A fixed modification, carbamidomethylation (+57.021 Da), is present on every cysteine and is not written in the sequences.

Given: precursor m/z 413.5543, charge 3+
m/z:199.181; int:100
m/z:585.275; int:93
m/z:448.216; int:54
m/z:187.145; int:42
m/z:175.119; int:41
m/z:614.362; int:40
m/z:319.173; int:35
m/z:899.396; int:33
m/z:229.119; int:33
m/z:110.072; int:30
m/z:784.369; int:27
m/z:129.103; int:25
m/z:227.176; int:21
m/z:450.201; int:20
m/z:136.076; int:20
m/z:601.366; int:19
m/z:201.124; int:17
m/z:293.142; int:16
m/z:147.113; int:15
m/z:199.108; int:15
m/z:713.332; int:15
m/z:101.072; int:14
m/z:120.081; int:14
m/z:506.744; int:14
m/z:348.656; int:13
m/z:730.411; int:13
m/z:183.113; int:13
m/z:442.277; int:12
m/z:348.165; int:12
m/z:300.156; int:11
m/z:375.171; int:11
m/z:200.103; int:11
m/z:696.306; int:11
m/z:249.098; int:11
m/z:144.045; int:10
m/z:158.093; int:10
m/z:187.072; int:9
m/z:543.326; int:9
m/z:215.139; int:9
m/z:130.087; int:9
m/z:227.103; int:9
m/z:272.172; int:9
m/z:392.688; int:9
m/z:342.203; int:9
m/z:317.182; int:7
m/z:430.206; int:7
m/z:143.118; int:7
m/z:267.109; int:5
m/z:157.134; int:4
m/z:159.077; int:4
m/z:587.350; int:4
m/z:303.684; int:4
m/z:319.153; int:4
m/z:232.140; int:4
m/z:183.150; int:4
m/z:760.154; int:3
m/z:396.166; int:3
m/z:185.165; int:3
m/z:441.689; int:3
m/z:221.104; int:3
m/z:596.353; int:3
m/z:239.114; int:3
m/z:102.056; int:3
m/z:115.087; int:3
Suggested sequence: ILLDAQHESGR
Match probability: 0.99
Modifications: none
Elemental formula: C52H87N17O18
Error: -0.3 ppm
Matched intensity: 67%
Bonds covered: 9 of 10
Organism: Homo sapiens
Order not fixed by the main ion series: none
Ions assigned:
* 175.119 = y1
* 232.140 = y2
* 319.173 = y3
* 448.216 = y4
* 585.275 = y5
* 293.142 = y5 2+
* 713.332 = y6
* 784.369 = y7
* 392.688 = y7 2+
* 899.396 = y8
* 450.201 = y8 2+
* 506.744 = y9 2+
* 227.176 = b2
* 158.093 = y1-NH3
* 430.206 = y4-H2O
* 696.306 = y6-NH3
* 348.165 = y6-H2O 2+
* 348.656 = y6-NH3 2+
* 441.689 = y8-NH3 2+
* 199.181 = a2
* 159.077 = DA-CO internal
* 187.072 = DA internal
* 200.103 = AQ internal
* 201.124 = LD-CO internal
* 229.119 = LD internal
* 239.114 = HE-CO internal
* 249.098 = HE-H2O internal
* 267.109 = HE internal
* 300.156 = LDA internal
* 342.203 = LLD internal
* 101.072 = imm(Q)
* 102.056 = imm(E)
* 110.072 = imm(H)

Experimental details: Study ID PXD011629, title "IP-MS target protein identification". Protease used: trypsin. Fragmentation | HCD.